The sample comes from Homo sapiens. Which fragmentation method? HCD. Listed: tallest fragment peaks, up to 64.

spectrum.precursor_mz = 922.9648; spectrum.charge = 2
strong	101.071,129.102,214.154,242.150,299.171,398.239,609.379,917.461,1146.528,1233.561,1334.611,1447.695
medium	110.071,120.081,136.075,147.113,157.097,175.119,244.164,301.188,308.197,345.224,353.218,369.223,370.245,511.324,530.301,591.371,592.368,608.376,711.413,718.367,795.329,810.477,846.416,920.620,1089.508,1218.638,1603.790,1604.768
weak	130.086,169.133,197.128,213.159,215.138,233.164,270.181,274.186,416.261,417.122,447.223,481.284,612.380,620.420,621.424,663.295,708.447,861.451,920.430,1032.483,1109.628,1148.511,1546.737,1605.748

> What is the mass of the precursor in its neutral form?
Computed: 1843.915 Da. Method: (m/z − 1.00728) × 2.

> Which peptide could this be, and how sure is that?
{"(carb)-AIAVLTSGGDAQGMNAAVR": "99%"}

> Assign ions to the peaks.
175.119: y1+, 274.186: y2+, 345.224: y3+, 416.261: y4+, 530.301: y5+, 718.367: y7+, 846.416: y8+, 917.461: y9+, 1032.483: y10+, 1089.508: y11+, 1146.528: y12+, 1233.561: y13+, 1334.611: y14+, 1447.695: y15+, 299.171: b3+, 398.239: b4+, 511.324: b5+, 370.245: a4+, 197.128: internal LT-H2O, 213.159: internal VL, 215.138: internal LT, 242.150: internal AAV, 101.071: immonium Q

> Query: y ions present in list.
y1, y2, y3, y4, y5, y7, y8, y9, y10, y11, y12, y13, y14 and y15.

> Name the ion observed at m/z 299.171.
Identity of m/z 299.171: b3+ - the first 3 residues (AIA), charge 1+.

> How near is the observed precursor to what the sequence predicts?
The mass error is -3.2 ppm, as the calculated m/z is 922.9678.

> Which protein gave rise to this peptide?
ATP-dependent 6-phosphofructokinase, muscle type (PFKM, P08237), residues 17 to 35.